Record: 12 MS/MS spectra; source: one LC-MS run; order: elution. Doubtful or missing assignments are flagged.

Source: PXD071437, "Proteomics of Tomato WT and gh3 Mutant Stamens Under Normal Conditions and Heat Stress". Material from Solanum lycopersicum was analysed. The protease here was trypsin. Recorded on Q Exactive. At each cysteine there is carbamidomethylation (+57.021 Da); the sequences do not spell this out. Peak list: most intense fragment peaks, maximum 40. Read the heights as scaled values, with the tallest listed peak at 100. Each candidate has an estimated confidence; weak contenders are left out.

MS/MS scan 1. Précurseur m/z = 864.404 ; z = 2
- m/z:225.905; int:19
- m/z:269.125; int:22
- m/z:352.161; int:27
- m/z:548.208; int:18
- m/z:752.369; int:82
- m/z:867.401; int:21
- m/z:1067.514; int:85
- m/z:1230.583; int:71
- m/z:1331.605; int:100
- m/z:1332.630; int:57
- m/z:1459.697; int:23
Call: GPNGATYTVDQGQTYR 90%
Modified residues: none; Theoretical neutral mass: 1726.7911 Da; Order not fixed by the main ion series: G1-N3, G4-A5, T8-V9, Q11-R16
Peak labels: b3 at 269.125 | y6 at 752.369 | y7 at 867.401 | y9 at 1067.514 | y10 at 1230.583 | y11 at 1331.605 | y13 at 1459.697

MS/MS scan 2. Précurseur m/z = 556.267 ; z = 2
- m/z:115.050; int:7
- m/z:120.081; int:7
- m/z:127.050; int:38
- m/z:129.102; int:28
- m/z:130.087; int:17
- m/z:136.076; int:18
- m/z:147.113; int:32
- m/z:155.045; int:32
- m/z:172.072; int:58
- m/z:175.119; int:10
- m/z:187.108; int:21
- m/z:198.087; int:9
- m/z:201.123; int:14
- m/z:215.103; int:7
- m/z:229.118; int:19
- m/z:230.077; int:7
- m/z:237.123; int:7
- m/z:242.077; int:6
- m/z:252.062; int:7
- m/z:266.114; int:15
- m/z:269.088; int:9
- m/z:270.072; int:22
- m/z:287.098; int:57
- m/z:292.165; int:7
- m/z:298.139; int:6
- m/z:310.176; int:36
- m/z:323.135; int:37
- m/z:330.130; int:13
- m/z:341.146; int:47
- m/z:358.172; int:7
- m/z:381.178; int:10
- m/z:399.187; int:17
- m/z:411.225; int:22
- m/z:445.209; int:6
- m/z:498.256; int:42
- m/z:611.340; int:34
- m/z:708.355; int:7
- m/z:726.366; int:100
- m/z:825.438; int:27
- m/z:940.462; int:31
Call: GNDVDLSTYK 99%
Modified residues: none; Theoretical neutral mass: 1110.5193 Da; Order not fixed by the main ion series: G1-N2
Peak labels: y1-H2O at 129.102 | y1-NH3 at 130.087 | imm Y at 136.076 | y1 at 147.113 | b2-NH3 at 155.045 | b2 at 172.072 | DV-CO internal at 187.108 | LS internal at 201.123 | DV internal at 215.103 | DL internal at 229.118 | ND internal at 230.077 | b3-H2O at 269.088 | b3-NH3 at 270.072 | b3 at 287.098 | y2-H2O at 292.165 | y2 at 310.176 | DVD internal at 330.130 | y3 at 411.225 | y4 at 498.256 | y5 at 611.340 | y6-H2O at 708.355 | y6 at 726.366 | y7 at 825.438 | y8 at 940.462

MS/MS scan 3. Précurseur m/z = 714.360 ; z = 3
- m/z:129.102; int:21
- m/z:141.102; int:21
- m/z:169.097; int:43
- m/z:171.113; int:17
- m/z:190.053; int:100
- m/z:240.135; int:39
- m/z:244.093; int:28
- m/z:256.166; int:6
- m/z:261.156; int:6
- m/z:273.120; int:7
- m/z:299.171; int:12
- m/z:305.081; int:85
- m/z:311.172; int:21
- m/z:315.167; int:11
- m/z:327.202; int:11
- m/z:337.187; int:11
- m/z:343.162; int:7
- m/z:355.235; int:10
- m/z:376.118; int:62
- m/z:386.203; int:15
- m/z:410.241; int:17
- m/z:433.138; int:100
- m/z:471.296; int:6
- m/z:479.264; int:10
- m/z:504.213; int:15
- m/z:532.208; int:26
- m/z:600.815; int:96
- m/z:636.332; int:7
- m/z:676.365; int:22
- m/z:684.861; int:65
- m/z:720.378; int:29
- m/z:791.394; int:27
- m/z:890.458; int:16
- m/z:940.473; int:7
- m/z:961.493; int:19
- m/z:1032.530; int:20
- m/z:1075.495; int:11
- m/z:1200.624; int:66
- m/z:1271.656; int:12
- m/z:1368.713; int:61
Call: (+42.01)-M(+15.99)DAGVVAAPAPAAAVDASKENK 99%
Modified residues: acetylation on the N-terminus and oxidation on M1; Theoretical neutral mass: 2140.0470 Da; Order not fixed by the main ion series: V6-A7, P11-A12, A17-E20, N21-K22
Peak labels: y1-H2O at 129.102 | AP-CO internal at 141.102 | AP internal at 169.097 | VA internal at 171.113 | b1 at 190.053 | AAP internal at 240.135 | EN internal at 244.093 | GVV internal at 256.166 | y2 at 261.156 | b2 at 305.081 | AAPA internal at 311.172 | AGVV internal at 327.202 | APAP internal at 337.187 | DAGV internal at 343.162 | b3 at 376.118 | PAAAV internal at 410.241 | b4 at 433.138 | PAPAAA internal at 479.264 | a5 at 504.213 | b5 at 532.208 | y12^2 at 600.815 | y13^2 at 636.332 | y6 at 676.365 | y14^2 at 684.861 | y15^2 at 720.378 | y7 at 791.394 | y8 at 890.458 | y9 at 961.493 | y10 at 1032.530 | y12 at 1200.624 | y13 at 1271.656 | y14 at 1368.713

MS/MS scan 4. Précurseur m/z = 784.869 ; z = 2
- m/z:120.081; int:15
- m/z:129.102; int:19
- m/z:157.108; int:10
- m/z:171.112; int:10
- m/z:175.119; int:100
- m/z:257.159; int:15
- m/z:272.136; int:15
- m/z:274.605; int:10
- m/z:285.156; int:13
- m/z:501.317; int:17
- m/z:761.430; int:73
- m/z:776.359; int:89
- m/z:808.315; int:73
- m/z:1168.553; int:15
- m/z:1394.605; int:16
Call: RDEEYDSMIGVVR 90%
Modified residues: none; Theoretical neutral mass: 1567.7301 Da; Order not fixed by the main ion series: R1-D2, E4-D6, S7-V12
Peak labels: y1-H2O at 157.108 | IG internal at 171.112 | y1 at 175.119 | y2-NH3 at 257.159 | b2 at 272.136 | y7 at 761.430 | p-NH3^2 at 776.359 | b6 at 808.315 | y10 at 1168.553 | b12 at 1394.605

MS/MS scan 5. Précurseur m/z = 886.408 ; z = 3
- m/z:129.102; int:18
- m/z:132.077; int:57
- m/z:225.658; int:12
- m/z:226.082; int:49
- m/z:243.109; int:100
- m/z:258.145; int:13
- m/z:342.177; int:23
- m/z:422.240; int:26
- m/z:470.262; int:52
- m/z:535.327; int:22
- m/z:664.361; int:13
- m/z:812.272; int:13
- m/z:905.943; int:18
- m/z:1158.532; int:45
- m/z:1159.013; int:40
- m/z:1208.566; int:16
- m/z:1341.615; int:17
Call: NQVSNVENNHEQDQEDLELFQK 60%
Peak labels: y1-H2O at 129.102 | b2-NH3 at 226.082 | b2 at 243.109 | y2-NH3 at 258.145 | b3 at 342.177 | y3 at 422.240 | y4 at 535.327 | y5 at 664.361 | y19^2 at 1158.532

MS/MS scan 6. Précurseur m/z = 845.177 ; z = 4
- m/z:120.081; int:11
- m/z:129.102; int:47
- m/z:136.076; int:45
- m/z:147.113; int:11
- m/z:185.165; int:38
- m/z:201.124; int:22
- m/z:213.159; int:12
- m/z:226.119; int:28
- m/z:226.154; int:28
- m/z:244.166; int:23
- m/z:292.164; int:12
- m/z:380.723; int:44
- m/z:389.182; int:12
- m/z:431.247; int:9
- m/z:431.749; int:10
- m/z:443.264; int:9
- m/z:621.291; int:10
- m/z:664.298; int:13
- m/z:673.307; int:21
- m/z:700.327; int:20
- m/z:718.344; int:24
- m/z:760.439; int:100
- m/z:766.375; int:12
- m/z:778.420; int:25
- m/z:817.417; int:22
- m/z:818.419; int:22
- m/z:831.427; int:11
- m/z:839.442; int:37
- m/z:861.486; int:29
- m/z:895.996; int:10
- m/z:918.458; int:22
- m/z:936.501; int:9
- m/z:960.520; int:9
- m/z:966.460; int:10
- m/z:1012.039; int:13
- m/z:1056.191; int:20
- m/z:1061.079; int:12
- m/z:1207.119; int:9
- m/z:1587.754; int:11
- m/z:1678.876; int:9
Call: LVDM(+15.99)YKEAYESIEIPKFEDTVTPQYKPK 90%
Modified residues: oxidation on M4; Theoretical neutral mass: 3376.6789 Da; Order not fixed by the main ion series: L1-V2, D3-K6, E7-A8, Y9-S11, P15-V21, P23-K26
Peak labels: imm F at 120.081 | y1-H2O at 129.102 | imm Y at 136.076 | y1 at 147.113 | a2 at 185.165 | SI internal at 201.124 | b2 at 213.159 | PQ internal at 226.119 | y2-H2O at 226.154 | y2 at 244.166 | YK internal at 292.164 | y6^2 at 380.723 | PQY internal at 389.182 | y7^2 at 431.247 | b11-H2O^2 at 664.298 | b11^2 at 673.307 | PKFEDT internal at 718.344 | y6 at 760.439 | b6 at 766.375 | b7-CH4SO at 831.427 | y14^2 at 839.442 | y7 at 861.486 | y15^2 at 895.996 | y16^2 at 960.520 | b8 at 966.460 | b13 at 1587.754

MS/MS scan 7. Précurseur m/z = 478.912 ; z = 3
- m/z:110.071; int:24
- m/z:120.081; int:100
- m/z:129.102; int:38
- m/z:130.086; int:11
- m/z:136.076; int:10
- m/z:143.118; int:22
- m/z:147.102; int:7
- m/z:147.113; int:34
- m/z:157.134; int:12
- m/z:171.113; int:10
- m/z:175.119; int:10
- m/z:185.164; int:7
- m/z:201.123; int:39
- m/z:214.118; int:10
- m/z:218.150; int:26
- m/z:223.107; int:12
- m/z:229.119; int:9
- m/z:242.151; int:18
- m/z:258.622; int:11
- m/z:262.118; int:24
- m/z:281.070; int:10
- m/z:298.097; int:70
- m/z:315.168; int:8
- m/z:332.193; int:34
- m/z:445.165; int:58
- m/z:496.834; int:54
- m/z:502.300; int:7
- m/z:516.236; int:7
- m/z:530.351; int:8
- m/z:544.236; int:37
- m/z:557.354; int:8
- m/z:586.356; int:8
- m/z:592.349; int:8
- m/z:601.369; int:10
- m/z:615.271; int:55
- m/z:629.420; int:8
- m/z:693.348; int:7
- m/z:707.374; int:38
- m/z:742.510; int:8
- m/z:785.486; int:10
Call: CHFVAIDIFNAK 99%
Modified residues: only the fixed ones; Theoretical neutral mass: 1433.7126 Da; Order not fixed by the main ion series: C1-H2, I8-F9
Peak labels: imm H at 110.071 | imm F at 120.081 | y1-H2O at 129.102 | y1-NH3 at 130.086 | VA-CO internal at 143.118 | y1 at 147.113 | VA internal at 171.113 | y2-NH3 at 201.123 | y2 at 218.150 | ID internal at 229.119 | FN internal at 262.118 | b2 at 298.097 | y3-NH3 at 315.168 | y3 at 332.193 | b3 at 445.165 | a4 at 516.236 | b4 at 544.236 | y5 at 592.349 | b5 at 615.271 | y6 at 707.374

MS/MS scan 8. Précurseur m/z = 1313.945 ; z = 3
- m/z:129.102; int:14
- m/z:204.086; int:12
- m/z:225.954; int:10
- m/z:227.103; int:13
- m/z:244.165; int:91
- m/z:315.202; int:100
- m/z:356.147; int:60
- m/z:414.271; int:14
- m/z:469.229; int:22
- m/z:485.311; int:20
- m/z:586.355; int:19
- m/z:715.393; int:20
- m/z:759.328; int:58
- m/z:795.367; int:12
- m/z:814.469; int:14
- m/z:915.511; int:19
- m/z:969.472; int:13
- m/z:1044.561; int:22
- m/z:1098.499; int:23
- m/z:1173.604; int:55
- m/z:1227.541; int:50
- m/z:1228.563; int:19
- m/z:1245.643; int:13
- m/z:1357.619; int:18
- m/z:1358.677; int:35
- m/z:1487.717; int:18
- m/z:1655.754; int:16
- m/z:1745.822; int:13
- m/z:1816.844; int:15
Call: SGASAAGQEPIEEPTETPEEIAEEENAEETVETAVAPK 90%
Modified residues: none; Theoretical neutral mass: 3938.7917 Da; Order not fixed by the main ion series: S1-E9, P10-I11, P14-T17, P18-I21, N26-A27, P37-K38
Peak labels: y1-H2O at 129.102 | EP internal at 227.103 | y2 at 244.165 | y3 at 315.202 | EEP internal at 356.147 | y4 at 414.271 | EPIE internal at 469.229 | y5 at 485.311 | y6 at 586.355 | y7 at 715.393 | b9 at 759.328 | y8 at 814.469 | y9 at 915.511 | b11 at 969.472 | y10 at 1044.561 | b12 at 1098.499 | y11 at 1173.604 | b13 at 1227.541 | y13 at 1358.677 | y14 at 1487.717 | b17 at 1655.754 | y16 at 1745.822 | y17 at 1816.844

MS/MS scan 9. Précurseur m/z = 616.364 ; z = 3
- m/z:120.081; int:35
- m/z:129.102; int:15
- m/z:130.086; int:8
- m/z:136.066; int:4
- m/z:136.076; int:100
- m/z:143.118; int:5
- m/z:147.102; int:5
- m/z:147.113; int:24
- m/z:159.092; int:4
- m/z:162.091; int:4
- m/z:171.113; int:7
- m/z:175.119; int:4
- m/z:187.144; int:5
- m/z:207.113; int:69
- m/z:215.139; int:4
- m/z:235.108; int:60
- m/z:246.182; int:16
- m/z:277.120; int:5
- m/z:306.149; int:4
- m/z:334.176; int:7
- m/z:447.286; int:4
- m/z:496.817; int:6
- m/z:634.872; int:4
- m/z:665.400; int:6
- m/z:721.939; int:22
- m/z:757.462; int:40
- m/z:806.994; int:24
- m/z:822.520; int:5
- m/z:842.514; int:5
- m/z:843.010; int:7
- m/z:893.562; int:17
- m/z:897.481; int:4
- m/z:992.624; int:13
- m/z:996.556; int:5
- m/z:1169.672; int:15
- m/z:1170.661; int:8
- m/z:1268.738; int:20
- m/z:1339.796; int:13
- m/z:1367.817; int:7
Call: YAVALVRPVSVAFEVVK 90%
Modified residues: none; Theoretical neutral mass: 1846.0717 Da; Order not fixed by the main ion series: V6-V15
Peak labels: imm F at 120.081 | y1-H2O at 129.102 | y1-NH3 at 130.086 | imm Y at 136.076 | AV-CO internal at 143.118 | y1 at 147.113 | AV internal at 171.113 | a2 at 207.113 | b2 at 235.108 | y2 at 246.182 | FE internal at 277.120 | b3 at 334.176 | y12^2 at 665.400 | y13^2 at 721.939 | y14^2 at 757.462 | y15^2 at 806.994 | y16^2 at 842.514 | y16^2+i at 843.010

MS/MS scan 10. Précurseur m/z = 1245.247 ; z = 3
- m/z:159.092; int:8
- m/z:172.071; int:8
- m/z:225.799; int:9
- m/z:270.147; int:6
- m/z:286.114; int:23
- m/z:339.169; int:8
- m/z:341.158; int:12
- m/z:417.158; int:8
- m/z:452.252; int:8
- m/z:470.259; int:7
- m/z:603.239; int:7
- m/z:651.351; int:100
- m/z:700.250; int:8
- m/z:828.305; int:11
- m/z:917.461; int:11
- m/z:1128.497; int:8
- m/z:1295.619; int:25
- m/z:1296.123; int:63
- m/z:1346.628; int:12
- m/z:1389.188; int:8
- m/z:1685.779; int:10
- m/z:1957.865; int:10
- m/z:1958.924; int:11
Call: GNNMWNQLSVPATSLYSWDTSSTYIHEPPYFK 90%
Modified residues: none; Theoretical neutral mass: 3732.7195 Da; Order not fixed by the main ion series: G1-N2, N6-V10, P11-Y16, S17-I25, H26-E27, P28-K32
Peak labels: imm W at 159.092 | b2 at 172.071 | PAT internal at 270.147 | b3 at 286.114 | b4 at 417.158 | PATSL internal at 470.259 | b5 at 603.239 | y5 at 651.351 | b6-NH3 at 700.250 | b7-NH3 at 828.305 | y7 at 917.461 | y22^2 at 1295.619 | y22^2+i at 1296.123 | y16 at 1957.865

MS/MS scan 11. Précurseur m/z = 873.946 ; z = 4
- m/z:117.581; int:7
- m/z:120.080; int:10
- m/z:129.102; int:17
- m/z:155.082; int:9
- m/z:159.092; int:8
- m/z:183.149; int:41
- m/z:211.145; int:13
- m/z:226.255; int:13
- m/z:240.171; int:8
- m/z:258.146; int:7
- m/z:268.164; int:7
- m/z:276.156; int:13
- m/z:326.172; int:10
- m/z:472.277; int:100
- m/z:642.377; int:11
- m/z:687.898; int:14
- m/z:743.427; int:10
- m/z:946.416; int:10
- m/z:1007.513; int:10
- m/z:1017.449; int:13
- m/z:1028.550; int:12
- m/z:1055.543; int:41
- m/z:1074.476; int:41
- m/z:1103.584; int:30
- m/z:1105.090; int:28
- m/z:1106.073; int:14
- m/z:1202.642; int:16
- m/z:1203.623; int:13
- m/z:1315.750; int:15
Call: SKAESEAGDAAGPIVTEADIQHIVSSWTGIPVEK 90%
Modified residues: none; Theoretical neutral mass: 3491.7420 Da; Order not fixed by the main ion series: S1-A10, P13-I14, T16-H22, S25-W27, G29-I30, P31-V32, E33-K34
Peak labels: y1-H2O at 129.102 | GP internal at 155.082 | imm W at 159.092 | PI-CO internal at 183.149 | PI internal at 211.145 | y2-H2O at 258.146 | GPI internal at 268.164 | y2 at 276.156 | PVE internal at 326.172 | y4 at 472.277 | y6 at 642.377 | y7 at 743.427 | b10 at 946.416 | b11 at 1017.449 | y19^2 at 1055.543 | b12 at 1074.476 | y10 at 1103.584 | y20^2 at 1105.090 | y11 at 1202.642 | y12 at 1315.750

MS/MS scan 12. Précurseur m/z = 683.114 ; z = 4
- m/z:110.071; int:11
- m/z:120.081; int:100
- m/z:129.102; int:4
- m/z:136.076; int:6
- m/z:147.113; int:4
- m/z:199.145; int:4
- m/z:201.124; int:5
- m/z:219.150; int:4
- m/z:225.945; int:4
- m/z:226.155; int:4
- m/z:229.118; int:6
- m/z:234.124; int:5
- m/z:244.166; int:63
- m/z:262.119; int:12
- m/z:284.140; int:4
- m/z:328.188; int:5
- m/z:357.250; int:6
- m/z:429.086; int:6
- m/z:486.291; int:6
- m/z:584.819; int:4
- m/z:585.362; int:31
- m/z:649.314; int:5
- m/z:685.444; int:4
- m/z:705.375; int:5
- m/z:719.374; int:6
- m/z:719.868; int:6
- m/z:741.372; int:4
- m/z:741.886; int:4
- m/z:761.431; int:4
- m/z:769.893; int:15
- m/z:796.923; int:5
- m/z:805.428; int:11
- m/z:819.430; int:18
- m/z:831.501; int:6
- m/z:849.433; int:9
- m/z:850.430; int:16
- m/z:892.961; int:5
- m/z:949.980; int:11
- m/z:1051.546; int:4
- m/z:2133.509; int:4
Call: ISPWHDIPLHLGDGVFNFVVEIPK 99%
Modified residues: none; Theoretical neutral mass: 2728.4377 Da; Order not fixed by the main ion series: I1-S2, P3-I7, P8-G14, F18-V19
Peak labels: imm H at 110.071 | imm F at 120.081 | y1-H2O at 129.102 | y1 at 147.113 | VV internal at 199.145 | b2 at 201.124 | y2-H2O at 226.155 | DI internal at 229.118 | FN-CO internal at 234.124 | y2 at 244.166 | FN internal at 262.119 | PW internal at 284.140 | VVE internal at 328.188 | y3 at 357.250 | y4 at 486.291 | y5 at 585.362 | PWHDI internal at 649.314 | b14^2 at 769.893 | b15^2 at 819.430 | y7 at 831.501 | b7 at 849.433 | b16^2 at 892.961 | b17^2 at 949.980